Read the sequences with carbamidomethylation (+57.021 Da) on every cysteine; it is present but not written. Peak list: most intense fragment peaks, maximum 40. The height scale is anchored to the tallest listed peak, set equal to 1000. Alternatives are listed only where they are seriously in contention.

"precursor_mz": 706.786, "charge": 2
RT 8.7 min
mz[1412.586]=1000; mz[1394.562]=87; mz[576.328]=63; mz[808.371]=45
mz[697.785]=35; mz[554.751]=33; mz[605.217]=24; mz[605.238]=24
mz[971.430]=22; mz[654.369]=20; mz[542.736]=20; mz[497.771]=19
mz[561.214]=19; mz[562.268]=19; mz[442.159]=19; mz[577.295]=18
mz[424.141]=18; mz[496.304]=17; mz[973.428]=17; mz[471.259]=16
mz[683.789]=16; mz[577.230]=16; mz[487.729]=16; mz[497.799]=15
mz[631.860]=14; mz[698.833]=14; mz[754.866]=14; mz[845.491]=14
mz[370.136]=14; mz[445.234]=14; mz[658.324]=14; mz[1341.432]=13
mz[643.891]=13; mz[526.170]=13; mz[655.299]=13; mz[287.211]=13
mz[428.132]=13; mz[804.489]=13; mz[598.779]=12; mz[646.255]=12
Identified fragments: 577.295 -> y5; 808.371 -> y7; 971.430 -> y8; 554.751 -> y9(2+); 442.159 -> b4; 605.217 -> b5; 424.141 -> b4-18; 697.785 -> parent-18(2+); 1412.586 -> parent
ID: CGSHYCATEATR [90%]
Modified residues: only the fixed ones; Molecular formula: C55H85N19O21S2; Backbone bonds with an ion: 4 of 11; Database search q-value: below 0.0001

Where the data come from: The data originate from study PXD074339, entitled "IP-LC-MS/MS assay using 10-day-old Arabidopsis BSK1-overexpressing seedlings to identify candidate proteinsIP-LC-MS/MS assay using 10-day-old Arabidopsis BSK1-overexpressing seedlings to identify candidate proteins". Species sampled: Arabidopsis thaliana. Conditions of this sample: material: seedlings; time: 10 days; extract: anti-GFP immunoprecipitation. Enzyme used for proteolysis: trypsin. The fragmentation method was CID, and the measurements were made on timsTOF Pro.